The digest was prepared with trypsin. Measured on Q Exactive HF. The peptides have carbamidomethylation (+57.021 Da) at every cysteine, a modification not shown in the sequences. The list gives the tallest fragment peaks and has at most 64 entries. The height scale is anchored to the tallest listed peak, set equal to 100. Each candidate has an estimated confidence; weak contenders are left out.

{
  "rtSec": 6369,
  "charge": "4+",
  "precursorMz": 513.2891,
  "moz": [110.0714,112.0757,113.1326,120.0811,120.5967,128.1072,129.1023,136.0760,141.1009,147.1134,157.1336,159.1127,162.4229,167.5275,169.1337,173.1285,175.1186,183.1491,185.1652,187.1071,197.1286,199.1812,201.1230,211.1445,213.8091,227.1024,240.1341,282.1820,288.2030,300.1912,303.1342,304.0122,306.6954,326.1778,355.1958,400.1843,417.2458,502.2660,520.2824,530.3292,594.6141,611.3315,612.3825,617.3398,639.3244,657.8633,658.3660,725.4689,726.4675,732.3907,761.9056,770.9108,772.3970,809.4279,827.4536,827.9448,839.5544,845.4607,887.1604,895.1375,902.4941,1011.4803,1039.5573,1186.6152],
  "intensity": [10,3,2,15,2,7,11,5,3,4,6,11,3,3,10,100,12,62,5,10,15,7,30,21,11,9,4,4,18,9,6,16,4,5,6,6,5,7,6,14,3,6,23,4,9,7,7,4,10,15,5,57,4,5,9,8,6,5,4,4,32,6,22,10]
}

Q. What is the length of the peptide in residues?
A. 18 residues.

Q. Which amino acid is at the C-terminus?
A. Arginine [R].

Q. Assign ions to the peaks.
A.
173.1285 → a2
183.1491 → internal PL-CO
770.9108 → y13(2+)
902.4941 → y8
201.1230 → b2
1039.5573 → y9
211.1445 → internal PL
288.2030 → y2
732.3907 → y6
120.0811 → immonium F
197.1286 → internal VP
530.3292 → y4
175.1186 → y1
169.1337 → internal VP-CO
1186.6152 → y10
110.0714 → immonium H
827.4536 → y14(2+)
639.3244 → internal PEKFH
227.1024 → internal PE
300.1912 → b3
502.2660 → internal PEKF
658.3660 → y11(2+) M+1
657.8633 → y11(2+)
355.1958 → internal PEK
520.2824 → y9(2+)
417.2458 → y3
761.9056 → y13-H2O(2+)
282.1820 → b3-H2O
617.3398 → y16(3+)

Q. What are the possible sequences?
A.
#1 SIVPLPEKFHGLSDIELR (99%)

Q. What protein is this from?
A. Lysine--tRNA ligase (lysS, A0AAI8MIZ1), residues 146 to 163.

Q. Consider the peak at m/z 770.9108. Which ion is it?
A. At m/z 770.9108 the ion is y13(2+), which denotes the last 13 residues (PEKFHGLSDIELR), charge 2+.

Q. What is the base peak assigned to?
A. The identity of the m/z 173.1285 peak is a2: the first 2 residues (SI), charge 1+, minus CO.

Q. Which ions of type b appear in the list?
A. b2 and b3.